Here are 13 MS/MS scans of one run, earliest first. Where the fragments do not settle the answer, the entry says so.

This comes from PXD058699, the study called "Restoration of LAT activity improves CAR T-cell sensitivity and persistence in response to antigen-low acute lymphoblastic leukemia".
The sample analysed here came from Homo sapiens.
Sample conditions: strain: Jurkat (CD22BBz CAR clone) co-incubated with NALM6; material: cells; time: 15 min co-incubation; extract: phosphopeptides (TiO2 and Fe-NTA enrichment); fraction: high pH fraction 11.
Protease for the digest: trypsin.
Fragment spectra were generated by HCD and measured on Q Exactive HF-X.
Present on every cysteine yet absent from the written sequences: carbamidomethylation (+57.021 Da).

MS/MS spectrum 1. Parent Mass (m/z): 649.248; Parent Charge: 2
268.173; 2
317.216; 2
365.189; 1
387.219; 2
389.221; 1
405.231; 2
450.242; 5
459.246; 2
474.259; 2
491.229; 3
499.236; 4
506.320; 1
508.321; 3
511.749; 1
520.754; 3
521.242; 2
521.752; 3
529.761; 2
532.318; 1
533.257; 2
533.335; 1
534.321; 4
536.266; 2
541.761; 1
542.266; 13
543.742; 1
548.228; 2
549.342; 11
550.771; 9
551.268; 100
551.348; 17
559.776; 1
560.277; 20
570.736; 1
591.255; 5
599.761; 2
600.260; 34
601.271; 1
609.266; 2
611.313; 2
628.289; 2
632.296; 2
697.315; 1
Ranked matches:
#1 SDR(+6)GS(ph)HS(ph)HSR(+6) (likely)
#2 S(ph)DR(+6)GSHS(ph)HSR(+6) (unlikely)
Fragment matches under the best match: y2 at 268.173; b3 at 365.189; y3-H2O at 387.219; y3 at 405.231; y4-H3PO4 at 474.259; b5-H3PO4 at 491.229; y8-H3PO4 2+ at 499.236; y8 2+ at 548.228; p-H3PO4 2+ at 600.260; y5-H3PO4 at 611.313; b6-H3PO4 at 628.289

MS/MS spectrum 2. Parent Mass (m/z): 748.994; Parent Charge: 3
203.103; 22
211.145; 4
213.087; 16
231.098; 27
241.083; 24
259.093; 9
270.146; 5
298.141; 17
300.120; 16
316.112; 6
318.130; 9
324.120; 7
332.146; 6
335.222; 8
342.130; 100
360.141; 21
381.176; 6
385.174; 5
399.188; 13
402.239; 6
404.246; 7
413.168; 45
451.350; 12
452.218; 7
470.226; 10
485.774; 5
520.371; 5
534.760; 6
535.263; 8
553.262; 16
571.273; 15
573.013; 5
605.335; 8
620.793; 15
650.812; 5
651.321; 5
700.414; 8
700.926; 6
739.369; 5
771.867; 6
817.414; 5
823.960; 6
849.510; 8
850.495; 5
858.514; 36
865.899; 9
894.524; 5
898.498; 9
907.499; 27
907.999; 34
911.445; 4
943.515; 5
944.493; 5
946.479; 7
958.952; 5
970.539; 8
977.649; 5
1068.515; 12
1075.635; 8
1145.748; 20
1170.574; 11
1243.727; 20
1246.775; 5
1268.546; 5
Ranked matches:
#1 TESVTSGPMSPEGS(ph)PSK(+4)S(ph)PSK(+4) (possible)
#2 TESVTSGPMSPEGSPS(ph)K(+4)S(ph)PSK(+4) (unlikely)
#3 TESVTSGPMSPEGS(ph)PS(ph)K(+4)SPSK(+4) (unlikely)
Fragment matches under the best match: a2 at 203.103; b2-H2O at 213.087; b2 at 231.098; b3-H2O at 300.120; b3 at 318.130; y3 at 335.222; b4-H2O at 399.188; y4-H3PO4 at 404.246; y15-H3PO4 2+ at 771.867; y17-H3PO4 2+ at 865.899; y19-H3PO4 2+ at 958.952; y11-H3PO4 at 1170.574; y11 at 1268.546

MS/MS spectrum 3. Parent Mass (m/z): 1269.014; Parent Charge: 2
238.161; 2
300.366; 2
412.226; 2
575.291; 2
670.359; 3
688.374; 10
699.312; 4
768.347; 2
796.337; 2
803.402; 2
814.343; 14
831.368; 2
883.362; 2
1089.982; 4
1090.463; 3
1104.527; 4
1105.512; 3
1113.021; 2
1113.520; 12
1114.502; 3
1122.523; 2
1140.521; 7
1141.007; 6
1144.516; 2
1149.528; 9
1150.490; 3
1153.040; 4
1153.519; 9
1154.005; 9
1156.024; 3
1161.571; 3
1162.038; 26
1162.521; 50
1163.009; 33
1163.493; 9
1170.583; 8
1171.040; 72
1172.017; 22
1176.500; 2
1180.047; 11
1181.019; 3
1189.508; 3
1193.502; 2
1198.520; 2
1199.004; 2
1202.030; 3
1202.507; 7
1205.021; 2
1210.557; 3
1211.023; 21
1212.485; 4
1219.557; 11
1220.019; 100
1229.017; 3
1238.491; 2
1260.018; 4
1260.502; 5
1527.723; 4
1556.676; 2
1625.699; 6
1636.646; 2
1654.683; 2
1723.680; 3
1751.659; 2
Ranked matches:
#1 DGYGGSR(+6)DS(ph)YSSSR(+6)S(ph)DLYSSGR(+6) (unlikely)
#2 DGYGGSR(+6)DS(ph)YSSS(ph)R(+6)SDLYSSGR(+6) (unlikely)
#3 DGYGGSR(+6)DS(ph)YSS(ph)SR(+6)SDLYSSGR(+6) (unlikely)
#4 DGYGGSR(+6)DSYSSS(ph)R(+6)S(ph)DLYSSGR(+6) (unlikely)
Fragment matches under the best match: y2 at 238.161; y4 at 412.226; y5 at 575.291; y6-H2O at 670.359; y6 at 688.374; b7 at 699.312; b8-H2O at 796.337; y7 at 803.402; b8 at 814.343; b9-H3PO4 at 883.362; y9-H2O at 1114.502; y21-H3PO4 2+ at 1162.521; y10 at 1219.557; p-H3PO4 2+ at 1220.019; p-H2O 2+ at 1260.018; p-NH3 2+ at 1260.502; y13 at 1556.676; y14-H3PO4 at 1625.699; b15-H3PO4 at 1636.646; y14 at 1723.680; b16-H3PO4 at 1751.659

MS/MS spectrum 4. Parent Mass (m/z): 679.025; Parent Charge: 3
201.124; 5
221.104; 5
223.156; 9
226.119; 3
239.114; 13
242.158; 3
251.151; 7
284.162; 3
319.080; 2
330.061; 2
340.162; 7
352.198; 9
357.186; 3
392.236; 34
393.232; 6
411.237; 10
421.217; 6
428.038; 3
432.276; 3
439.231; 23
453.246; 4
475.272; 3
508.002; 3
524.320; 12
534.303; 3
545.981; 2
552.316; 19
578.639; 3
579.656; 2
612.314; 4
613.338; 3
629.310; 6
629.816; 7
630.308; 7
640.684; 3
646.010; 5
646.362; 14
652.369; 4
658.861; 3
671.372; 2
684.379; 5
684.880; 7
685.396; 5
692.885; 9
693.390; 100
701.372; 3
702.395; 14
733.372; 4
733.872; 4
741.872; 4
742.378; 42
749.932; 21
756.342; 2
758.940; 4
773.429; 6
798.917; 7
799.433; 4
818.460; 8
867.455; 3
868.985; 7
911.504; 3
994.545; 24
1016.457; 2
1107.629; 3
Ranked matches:
#1 VTTHIPQTPVR(+6)PET(ph)PNR(+6) (probable)
#2 VTTHIPQT(ph)PVR(+6)PETPNR(+6) (unlikely)
Elemental formula: C72[13C]12H140N27O29P
Order not shown by the fragments: V1-T2, P6-Q7, T8-T14, P15-R17
Fragment matches under the best match: b2 at 201.124; internal-TH-H2O at 221.104; internal-HI-CO at 223.156; internal-PQ at 226.119; internal-TH at 239.114; internal-HI at 251.151; b3-H2O at 284.162; internal-TTH at 340.162; internal-THI at 352.198; y3 at 392.236; a4 at 411.237; b4-H2O at 421.217; b4 at 439.231; internal-TTHI at 453.246; y4-H3PO4 at 475.272; a5 at 524.320; b5-H2O at 534.303; b5 at 552.316; y14 3+ at 578.639; y10 2+ at 629.816; p-H3PO4 3+ at 646.362; y12-H3PO4 2+ at 693.390; y6-H3PO4 at 701.372; y12-H2O 2+ at 733.372; y12-NH3 2+ at 733.872; y12 2+ at 742.378; y13-H3PO4 2+ at 749.932; b14-H3PO4 2+ at 773.429; y13 2+ at 798.917; y14-H3PO4 2+ at 818.460; y14 2+ at 867.455; y15-H3PO4 2+ at 868.985

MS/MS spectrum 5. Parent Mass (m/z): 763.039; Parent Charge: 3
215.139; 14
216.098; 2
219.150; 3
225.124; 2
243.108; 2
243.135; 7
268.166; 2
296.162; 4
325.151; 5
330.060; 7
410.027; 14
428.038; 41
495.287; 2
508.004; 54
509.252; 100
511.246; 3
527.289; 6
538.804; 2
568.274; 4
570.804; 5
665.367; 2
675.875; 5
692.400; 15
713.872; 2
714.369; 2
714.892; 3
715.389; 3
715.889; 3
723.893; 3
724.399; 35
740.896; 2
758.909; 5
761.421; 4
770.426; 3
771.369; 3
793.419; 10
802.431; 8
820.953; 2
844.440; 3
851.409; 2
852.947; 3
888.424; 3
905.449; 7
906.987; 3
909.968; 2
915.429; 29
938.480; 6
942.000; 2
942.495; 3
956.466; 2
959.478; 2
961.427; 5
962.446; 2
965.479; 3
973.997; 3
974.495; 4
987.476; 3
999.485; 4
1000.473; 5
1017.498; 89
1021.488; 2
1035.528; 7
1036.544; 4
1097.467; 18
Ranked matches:
#1 ELAGNTSS(ph)PPLSPGR(+6)PSPM(ox)QR(+6) (probable)
Elemental formula: C79[13C]12H152N29O35PS
Order not shown by the fragments: E1-L2, G4-T6, S7-S8, P10-L11, P13-R21
Fragment matches: a2 at 215.139; b2-H2O at 225.124; internal-AGN at 243.108; b2 at 243.135; b3-H2O at 296.162; y9-CH4SO 2+ at 495.287; y9 2+ at 527.289; y10-CH4SO 2+ at 538.804; b6-H2O at 568.274; y10 2+ at 570.804; y12 2+ at 675.875; y13-CH4SO 2+ at 692.400; y13-H2O 2+ at 715.389; y13-NH3 2+ at 715.889; y13 2+ at 724.399; y14-H3PO4 2+ at 758.909; y15-H3PO4 2+ at 802.431; y15 2+ at 851.409; y16-H3PO4 2+ at 852.947; y17-H3PO4 2+ at 909.968; y18-H3PO4 2+ at 938.480; y19-H3PO4 2+ at 973.997; y19-H3PO4 2+ M+1 at 974.495; y18 2+ at 987.476; y9-NH3 at 1036.544

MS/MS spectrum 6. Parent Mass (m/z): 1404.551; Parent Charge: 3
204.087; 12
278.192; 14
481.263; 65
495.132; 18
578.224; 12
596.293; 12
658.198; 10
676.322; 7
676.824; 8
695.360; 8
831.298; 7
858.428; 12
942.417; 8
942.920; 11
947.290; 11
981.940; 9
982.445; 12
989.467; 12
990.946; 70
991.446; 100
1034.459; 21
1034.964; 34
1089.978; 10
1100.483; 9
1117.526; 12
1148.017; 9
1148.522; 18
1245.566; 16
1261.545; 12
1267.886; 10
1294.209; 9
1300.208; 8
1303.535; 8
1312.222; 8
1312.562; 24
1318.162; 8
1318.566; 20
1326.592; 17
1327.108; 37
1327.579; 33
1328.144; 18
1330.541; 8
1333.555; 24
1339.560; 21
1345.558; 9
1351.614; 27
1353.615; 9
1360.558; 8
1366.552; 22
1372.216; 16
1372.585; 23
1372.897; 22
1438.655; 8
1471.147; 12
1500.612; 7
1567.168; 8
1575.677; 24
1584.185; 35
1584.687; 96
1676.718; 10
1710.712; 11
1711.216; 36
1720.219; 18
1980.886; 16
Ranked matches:
#1 M(ox)S(ph)PTYSS(ph)DPESSDYGHVQSPPSCTSPHQMYVDHYR(+6) (possible)
#2 M(ox)S(ph)PTYS(ph)SDPESSDYGHVQSPPSCTSPHQMYVDHYR(+6) (unlikely)
#3 M(ox)S(ph)PT(ph)YSSDPESSDYGHVQSPPSCTSPHQMYVDHYR(+6) (unlikely)
Fragment matches under the best match: y3 at 481.263; b4-H2O at 495.132; b5-H3PO4 at 578.224; y4 at 596.293; b5-H2O at 658.198; y10 2+ at 676.322; y10 2+ M+1 at 676.824; y5 at 695.360; y6 at 858.428; y15 2+ at 942.417; y15 2+ M+1 at 942.920; b8-H3PO4 at 947.290; y16-H2O 2+ at 981.940; y16-NH3 2+ at 982.445; y7 at 989.467; y16 2+ at 990.946; y16 2+ M+1 at 991.446; y17 2+ at 1034.459; y17 2+ M+1 at 1034.964; y18-NH3 2+ at 1089.978; y8-NH3 at 1100.483; y8 at 1117.526; y19 2+ at 1148.017; y19 2+ M+1 at 1148.522; y22 2+ at 1326.592; y10 at 1351.614; y11 at 1438.655; y25 2+ at 1471.147; y27-NH3 2+ at 1575.677; y27 2+ at 1584.185; y27 2+ M+1 at 1584.687; y16 at 1980.886

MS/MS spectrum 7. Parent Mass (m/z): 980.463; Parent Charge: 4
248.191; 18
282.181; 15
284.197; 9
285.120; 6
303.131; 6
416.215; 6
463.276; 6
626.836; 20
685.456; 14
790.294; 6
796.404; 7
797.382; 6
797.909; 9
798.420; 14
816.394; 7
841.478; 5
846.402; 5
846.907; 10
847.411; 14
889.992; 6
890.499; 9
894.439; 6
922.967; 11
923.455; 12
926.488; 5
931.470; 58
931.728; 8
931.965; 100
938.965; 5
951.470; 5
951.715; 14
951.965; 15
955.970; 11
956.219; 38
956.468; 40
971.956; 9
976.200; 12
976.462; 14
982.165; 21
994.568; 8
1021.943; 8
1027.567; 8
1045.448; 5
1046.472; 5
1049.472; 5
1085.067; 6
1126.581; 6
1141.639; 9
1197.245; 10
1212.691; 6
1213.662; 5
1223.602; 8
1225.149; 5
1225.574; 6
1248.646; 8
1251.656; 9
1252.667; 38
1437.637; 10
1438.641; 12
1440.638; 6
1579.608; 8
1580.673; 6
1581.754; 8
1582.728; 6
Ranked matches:
#1 S(ph)PQNSHSHSTPSSSVR(+6)PNS(ph)PSPTALAFGDHPIVQPK(+4) (unlikely)
#2 S(ph)PQNSHSHSTPS(ph)SSVR(+6)PNSPSPTALAFGDHPIVQPK(+4) (unlikely)
#3 S(ph)PQNSHSHSTPSSS(ph)VR(+6)PNSPSPTALAFGDHPIVQPK(+4) (unlikely)
#4 S(ph)PQNSHSHSTPSS(ph)SVR(+6)PNSPSPTALAFGDHPIVQPK(+4) (unlikely)
Fragment matches under the best match: y2 at 248.191; y6 at 685.456; y16 2+ at 841.478; y17 2+ at 889.992; y17 2+ M+1 at 890.499; p-H3PO4 4+ at 955.970; p-H3PO4 4+ M+1 at 956.219; p-H3PO4 4+ M+2 at 956.468; p-NH3 4+ at 976.200; y9 at 994.568; b19-H3PO4 2+ at 1021.943; b10-H3PO4 at 1045.448; y10 at 1141.639; y11 at 1212.691

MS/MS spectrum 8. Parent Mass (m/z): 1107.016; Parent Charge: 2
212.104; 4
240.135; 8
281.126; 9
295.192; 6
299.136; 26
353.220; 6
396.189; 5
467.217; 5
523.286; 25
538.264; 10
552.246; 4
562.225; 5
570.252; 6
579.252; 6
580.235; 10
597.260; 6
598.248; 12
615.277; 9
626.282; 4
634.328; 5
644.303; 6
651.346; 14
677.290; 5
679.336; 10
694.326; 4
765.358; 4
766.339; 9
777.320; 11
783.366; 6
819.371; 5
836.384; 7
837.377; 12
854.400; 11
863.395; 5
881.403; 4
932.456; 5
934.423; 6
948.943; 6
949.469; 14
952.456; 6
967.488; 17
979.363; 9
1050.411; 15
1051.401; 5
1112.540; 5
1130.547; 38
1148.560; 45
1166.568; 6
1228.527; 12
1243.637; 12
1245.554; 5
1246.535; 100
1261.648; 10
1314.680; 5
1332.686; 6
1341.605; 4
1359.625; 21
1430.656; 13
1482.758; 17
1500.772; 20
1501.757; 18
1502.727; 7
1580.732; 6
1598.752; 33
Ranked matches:
#1 AASSPSNPAALPVASDSS(ph)PMGSK(+4) (likely)
#2 AASSPSNPAALPVASDS(ph)SPMGSK(+4) (unlikely)
Fragment matches under the best match: b3-H2O at 212.104; internal-PAA at 240.135; y3 at 295.192; b4-H2O at 299.136; internal-PAAL at 353.220; b5-H2O at 396.189; y5 at 523.286; internal-PSNPAA at 538.264; b7-H2O at 597.260; b7-NH3 at 598.248; b7 at 615.277; y7-H3PO4 at 679.336; b8-H2O at 694.326; b9-H2O at 765.358; b9-NH3 at 766.339; y7 at 777.320; b9 at 783.366; b10-H2O at 836.384; b10-NH3 at 837.377; b10 at 854.400; y9-H3PO4 at 881.403; y19 2+ at 948.943; b11-H2O at 949.469; b11 at 967.488; y10 at 1050.411; y12-H3PO4 at 1148.560; y12-H2O at 1228.527; y12 at 1246.535; y13-H3PO4 at 1261.648; y14-H3PO4 at 1332.686; y13-H2O at 1341.605; y13 at 1359.625; y14 at 1430.656; y16-H3PO4 at 1500.772; y16-H2O at 1580.732; y16 at 1598.752

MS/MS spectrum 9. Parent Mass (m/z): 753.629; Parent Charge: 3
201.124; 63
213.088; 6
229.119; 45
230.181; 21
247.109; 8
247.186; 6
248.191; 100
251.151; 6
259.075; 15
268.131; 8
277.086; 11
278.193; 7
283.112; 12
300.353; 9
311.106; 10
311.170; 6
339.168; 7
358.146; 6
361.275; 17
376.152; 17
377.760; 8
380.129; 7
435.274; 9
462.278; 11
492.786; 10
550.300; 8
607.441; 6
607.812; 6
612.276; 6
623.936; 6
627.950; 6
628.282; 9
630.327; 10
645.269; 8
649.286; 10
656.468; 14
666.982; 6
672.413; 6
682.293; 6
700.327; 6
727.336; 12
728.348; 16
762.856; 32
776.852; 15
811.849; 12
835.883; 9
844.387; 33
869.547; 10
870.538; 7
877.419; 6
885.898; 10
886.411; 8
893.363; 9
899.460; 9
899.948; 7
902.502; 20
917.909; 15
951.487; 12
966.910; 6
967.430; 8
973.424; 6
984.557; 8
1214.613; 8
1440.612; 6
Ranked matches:
#1 VEM(ox)YS(ph)GS(ph)DDDDDFNK(+4)LPK(+4) (probable)
Elemental formula: C88H125[2H]8N21O42P2S
Order not shown by the fragments: V1-E2, Y4-D8, N14-K15, P17-K18
Fragment matches: a2 at 201.124; b2 at 229.119; y2-H2O at 230.181; y2 at 248.191; internal-EM(ox)-H2O at 259.075; internal-EM(ox) at 277.086; internal-M(ox)Y-CO at 283.112; internal-M(ox)Y at 311.106; b3-H2O at 358.146; y3 at 361.275; b3 at 376.152; y6 2+ at 377.760; y7 2+ at 435.274; y8 2+ at 492.786; y9 2+ at 550.300; y5 at 607.441; y10 2+ at 607.812; y13-H3PO4 2+ at 728.348; y14-H3PO4 2+ at 811.849; y7 at 869.547; y15-H3PO4 2+ at 893.363; y16-H3PO4 2+ at 966.910; y8 at 984.557; y10 at 1214.613

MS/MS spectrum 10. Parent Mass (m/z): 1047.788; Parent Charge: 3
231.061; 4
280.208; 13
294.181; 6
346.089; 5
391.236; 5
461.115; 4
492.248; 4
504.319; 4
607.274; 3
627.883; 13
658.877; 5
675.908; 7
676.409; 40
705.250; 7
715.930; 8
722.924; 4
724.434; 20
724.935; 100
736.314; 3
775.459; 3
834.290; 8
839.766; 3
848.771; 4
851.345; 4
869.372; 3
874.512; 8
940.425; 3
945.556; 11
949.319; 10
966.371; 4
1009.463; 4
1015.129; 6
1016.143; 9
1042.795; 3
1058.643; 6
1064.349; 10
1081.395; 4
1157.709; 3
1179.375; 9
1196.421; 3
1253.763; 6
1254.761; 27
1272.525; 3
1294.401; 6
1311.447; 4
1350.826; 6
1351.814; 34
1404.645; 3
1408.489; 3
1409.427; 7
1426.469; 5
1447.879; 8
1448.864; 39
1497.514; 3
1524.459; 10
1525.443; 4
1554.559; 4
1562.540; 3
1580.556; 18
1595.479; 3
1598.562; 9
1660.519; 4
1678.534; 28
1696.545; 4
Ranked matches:
#1 AGQDMGLEHGFEK(+4)PLDSAM(ox)S(ph)AEEDTDVR(+6) (unlikely)
#2 AGQDMGLEHGFEK(+4)PLDS(ph)AM(ox)SAEEDTDVR(+6) (unlikely)
Fragment matches under the best match: y2 at 280.208; y8 at 940.425; y9-H3PO4 at 1009.463; p-H3PO4 3+ at 1015.129; b12 at 1272.525; b13 at 1404.645

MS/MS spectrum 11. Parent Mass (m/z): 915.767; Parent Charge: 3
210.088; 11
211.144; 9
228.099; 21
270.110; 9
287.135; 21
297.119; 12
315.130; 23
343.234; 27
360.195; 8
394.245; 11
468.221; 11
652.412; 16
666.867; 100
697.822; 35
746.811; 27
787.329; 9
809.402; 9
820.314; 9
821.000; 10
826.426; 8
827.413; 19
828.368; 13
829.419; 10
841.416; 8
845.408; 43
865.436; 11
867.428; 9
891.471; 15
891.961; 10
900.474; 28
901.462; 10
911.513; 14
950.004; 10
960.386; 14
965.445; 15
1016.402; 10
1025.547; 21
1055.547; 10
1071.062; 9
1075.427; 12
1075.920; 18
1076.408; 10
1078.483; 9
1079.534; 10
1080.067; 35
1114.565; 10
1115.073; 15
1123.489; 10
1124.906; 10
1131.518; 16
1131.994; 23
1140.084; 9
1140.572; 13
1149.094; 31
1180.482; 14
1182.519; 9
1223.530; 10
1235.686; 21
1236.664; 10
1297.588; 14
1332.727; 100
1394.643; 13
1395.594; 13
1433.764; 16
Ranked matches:
#1 GSTSSS(ph)PYVAASHTPPINGSDSILGTR(+6) (likely)
#2 GSTS(ph)SSPYVAASHTPPINGSDSILGTR(+6) (unlikely)
#3 GS(ph)TSSSPYVAASHTPPINGSDSILGTR(+6) (unlikely)
Fragment matches under the best match: internal-PI at 211.144; b3-H2O at 228.099; b4-H2O at 315.130; internal-PYV at 360.195; y6 at 652.412; y13 2+ at 666.867; b15-H2O 2+ at 746.811; y16 2+ at 829.419; y18-H2O 2+ at 891.471; y18-NH3 2+ at 891.961; y18 2+ at 900.474; y19 2+ at 950.004; y10 at 1025.547; y21-H2O 2+ at 1071.062; y21 2+ at 1080.067; y22-H3PO4 2+ at 1114.565; y22-H3PO4 2+ M+1 at 1115.073; b25-H2O 2+ at 1223.530; y12 at 1235.686; y13 at 1332.727; y14 at 1433.764

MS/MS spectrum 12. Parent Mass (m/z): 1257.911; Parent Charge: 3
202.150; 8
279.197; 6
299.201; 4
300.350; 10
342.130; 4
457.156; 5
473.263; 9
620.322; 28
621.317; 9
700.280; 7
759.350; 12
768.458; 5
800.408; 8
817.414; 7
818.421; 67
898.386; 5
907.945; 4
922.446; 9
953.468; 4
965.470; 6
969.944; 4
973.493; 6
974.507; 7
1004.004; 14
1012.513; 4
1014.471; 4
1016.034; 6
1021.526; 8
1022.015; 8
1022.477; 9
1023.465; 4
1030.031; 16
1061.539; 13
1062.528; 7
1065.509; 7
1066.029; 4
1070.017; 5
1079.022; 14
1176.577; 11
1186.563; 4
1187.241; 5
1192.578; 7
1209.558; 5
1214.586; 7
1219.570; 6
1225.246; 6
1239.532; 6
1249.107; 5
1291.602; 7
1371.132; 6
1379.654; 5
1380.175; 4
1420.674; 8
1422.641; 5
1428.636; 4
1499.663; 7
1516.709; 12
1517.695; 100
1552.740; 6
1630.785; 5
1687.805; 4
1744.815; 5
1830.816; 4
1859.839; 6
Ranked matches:
#1 S(ph)K(+4)PSSPVVS(ph)EK(+4)EFNLDDNIPEDDSGVPTPEDAGK(+4) (likely)
#2 SK(+4)PSS(ph)PVVS(ph)EK(+4)EFNLDDNIPEDDSGVPTPEDAGK(+4) (unlikely)
Fragment matches under the best match: b2-H3PO4 at 202.150; y3 at 279.197; b3-H3PO4 at 299.201; internal-PED at 342.130; internal-PEDD at 457.156; b5-H3PO4 at 473.263; y6 at 620.322; y15 2+ at 759.350; b8-H3PO4 at 768.458; y8-H2O at 800.408; y8 at 818.421; b16-H3PO4 2+ at 907.945; b17-H3PO4 2+ at 965.470; y10 at 974.507; b18-H3PO4 2+ at 1022.477; y11 at 1061.539; b19-H3PO4 2+ at 1079.022; y12 at 1176.577; p-H3PO4 3+ at 1225.246; y13 at 1291.602; b26-H3PO4 2+ at 1428.636; y15-H2O at 1499.663; y15 at 1517.695; y16 at 1630.785; y32-H3PO4 2+ at 1687.805; y17 at 1744.815; y18 at 1859.839

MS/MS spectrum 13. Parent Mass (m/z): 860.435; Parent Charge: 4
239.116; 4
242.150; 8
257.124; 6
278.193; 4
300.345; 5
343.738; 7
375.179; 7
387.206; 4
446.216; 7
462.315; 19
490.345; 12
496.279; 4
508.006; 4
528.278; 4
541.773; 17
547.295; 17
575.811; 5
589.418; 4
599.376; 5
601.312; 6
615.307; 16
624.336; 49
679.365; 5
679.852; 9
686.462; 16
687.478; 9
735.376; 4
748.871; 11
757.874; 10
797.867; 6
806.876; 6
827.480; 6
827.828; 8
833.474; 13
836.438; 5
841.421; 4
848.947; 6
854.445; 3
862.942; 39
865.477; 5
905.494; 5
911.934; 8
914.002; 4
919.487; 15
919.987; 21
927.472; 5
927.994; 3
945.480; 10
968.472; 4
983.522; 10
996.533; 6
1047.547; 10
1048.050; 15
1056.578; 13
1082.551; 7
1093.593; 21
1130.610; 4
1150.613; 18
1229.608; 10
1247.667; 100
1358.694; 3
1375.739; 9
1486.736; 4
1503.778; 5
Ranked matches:
#1 AS(ph)PHATPSTLHFPTSPIIQQPGPYFSHPAIR(+6) (probable)
#2 ASPHAT(ph)PSTLHFPTSPIIQQPGPYFSHPAIR(+6) (unlikely)
Elemental formula: C149[13C]6H231N42O45P
Order not shown by the fragments: A1-F12, P13-S15, F25-S26, P28-R31
Fragment matches under the best match: internal-IQ at 242.150; internal-QQ at 257.124; b4-H3PO4 at 375.179; b5-H3PO4 at 446.216; y4 at 462.315; internal-PTSPI at 496.279; b11-H3PO4 2+ at 541.773; y9 2+ at 547.295; y10 2+ at 575.811; y5 at 599.376; b12-H3PO4 2+ at 615.307; y11 2+ at 624.336; y12-H2O 2+ at 679.365; y12-NH3 2+ at 679.852; b15-H3PO4 2+ at 757.874; b15-H2O 2+ at 797.867; b15 2+ at 806.876; y7 at 833.474; b17-H3PO4 2+ at 862.942; y15 2+ at 865.477; y16-NH3 2+ at 905.494; b17 2+ at 911.934; y16 2+ at 914.002; b18-H3PO4 2+ at 919.487; b18-H3PO4 2+ M+1 at 919.987; b10-H3PO4 at 945.480; b18 2+ at 968.472; b19-H3PO4 2+ at 983.522; y8 at 996.533; b20-H3PO4 2+ at 1047.547; y19-NH3 2+ at 1048.050; y19 2+ at 1056.578; b11-H3PO4 at 1082.551; y9 at 1093.593; y10 at 1150.613; b12-H3PO4 at 1229.608; y11 at 1247.667; y12-NH3 at 1358.694; y12 at 1375.739; y13-NH3 at 1486.736; y13 at 1503.778